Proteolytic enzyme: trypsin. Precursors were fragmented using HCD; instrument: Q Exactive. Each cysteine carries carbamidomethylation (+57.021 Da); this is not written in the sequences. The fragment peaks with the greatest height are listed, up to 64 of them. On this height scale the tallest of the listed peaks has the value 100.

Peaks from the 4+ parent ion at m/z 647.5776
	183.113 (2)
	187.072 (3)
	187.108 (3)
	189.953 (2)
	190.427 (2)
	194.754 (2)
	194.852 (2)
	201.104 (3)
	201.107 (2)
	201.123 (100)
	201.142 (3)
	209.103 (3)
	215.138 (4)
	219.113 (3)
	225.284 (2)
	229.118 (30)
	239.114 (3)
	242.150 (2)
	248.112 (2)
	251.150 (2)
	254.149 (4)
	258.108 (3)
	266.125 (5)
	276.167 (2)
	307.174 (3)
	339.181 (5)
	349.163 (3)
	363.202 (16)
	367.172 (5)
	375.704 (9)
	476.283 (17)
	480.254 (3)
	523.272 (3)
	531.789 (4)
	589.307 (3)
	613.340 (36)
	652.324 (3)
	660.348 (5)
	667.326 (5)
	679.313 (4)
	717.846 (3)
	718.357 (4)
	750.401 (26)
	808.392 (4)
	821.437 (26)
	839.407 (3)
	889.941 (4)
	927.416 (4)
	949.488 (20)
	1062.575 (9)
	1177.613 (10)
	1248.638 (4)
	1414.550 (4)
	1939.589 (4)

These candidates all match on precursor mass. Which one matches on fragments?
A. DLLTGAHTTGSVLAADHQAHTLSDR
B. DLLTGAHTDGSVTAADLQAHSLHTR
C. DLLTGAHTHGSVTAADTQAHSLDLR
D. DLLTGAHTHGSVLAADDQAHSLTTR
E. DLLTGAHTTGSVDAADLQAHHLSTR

Answer: E

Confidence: 99%
Peak annotations: a2 at 201.12 | y5 at 613.34 | b2 at 229.12 | y7 at 821.44 | y6 at 750.40 | y8 at 949.49 | y4 at 476.28 | y3 at 363.20 | y10 at 1177.61 | y6 2+ at 375.70 | y9 at 1062.58 | y12 2+ at 660.35 | internal TGAH at 367.17 | internal GAH at 266.13 | y11 at 1248.64 | internal LT at 215.14 | y9 2+ at 531.79 | y17 2+ at 889.94 | y13 2+ at 717.85 | internal DA at 187.07 | y9-NH3 2+ at 523.27 | internal SV at 187.11 | y10 2+ at 589.31 | y16 2+ at 839.41 | internal AH at 209.10 | internal HT at 239.11 | internal DAA at 258.11 | y5 2+ at 307.17 | internal LQ at 242.15 | internal HL at 251.15 | y2 at 276.17